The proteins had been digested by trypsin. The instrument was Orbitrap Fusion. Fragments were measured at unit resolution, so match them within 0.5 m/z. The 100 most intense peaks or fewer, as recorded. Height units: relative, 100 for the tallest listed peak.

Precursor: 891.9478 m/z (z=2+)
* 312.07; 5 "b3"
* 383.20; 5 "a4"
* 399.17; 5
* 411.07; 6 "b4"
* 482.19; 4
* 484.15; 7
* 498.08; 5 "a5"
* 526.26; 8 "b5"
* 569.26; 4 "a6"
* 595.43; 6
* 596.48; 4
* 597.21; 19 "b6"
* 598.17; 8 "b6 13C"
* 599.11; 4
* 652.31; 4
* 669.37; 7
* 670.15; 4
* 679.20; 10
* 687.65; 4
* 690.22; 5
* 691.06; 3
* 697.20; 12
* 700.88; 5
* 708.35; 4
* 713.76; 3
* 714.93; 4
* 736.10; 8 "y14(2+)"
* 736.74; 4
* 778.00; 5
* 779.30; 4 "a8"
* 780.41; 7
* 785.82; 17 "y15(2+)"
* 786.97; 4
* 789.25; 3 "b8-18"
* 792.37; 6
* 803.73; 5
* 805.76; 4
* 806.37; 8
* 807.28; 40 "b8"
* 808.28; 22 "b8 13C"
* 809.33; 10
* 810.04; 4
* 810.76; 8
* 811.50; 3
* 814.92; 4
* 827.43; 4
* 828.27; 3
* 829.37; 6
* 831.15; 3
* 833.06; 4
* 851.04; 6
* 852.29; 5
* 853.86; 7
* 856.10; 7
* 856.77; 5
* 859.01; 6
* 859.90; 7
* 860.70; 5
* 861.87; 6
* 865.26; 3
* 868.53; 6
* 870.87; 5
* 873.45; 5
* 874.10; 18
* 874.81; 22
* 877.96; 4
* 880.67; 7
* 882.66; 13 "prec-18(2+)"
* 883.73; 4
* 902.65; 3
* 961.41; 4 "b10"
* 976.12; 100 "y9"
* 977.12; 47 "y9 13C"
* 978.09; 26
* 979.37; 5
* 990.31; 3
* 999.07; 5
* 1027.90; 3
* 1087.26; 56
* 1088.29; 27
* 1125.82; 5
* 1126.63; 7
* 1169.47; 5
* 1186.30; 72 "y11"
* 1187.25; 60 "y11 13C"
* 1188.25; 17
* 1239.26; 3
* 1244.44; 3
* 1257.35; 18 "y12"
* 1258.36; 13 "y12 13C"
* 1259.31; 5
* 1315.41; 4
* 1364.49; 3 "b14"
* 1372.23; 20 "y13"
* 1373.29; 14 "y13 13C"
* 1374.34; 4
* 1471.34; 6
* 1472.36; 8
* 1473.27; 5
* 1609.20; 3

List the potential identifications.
{"IVVVDAPLPGSSNDDER": 0.99}

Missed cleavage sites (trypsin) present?
Zero missed sites.

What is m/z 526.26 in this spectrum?
Assignment for m/z 526.26: b5, i.e. the first 5 residues (IVVVD), charge 1+.

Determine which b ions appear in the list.
b3, b4, b5, b6, b8, b10 and b14.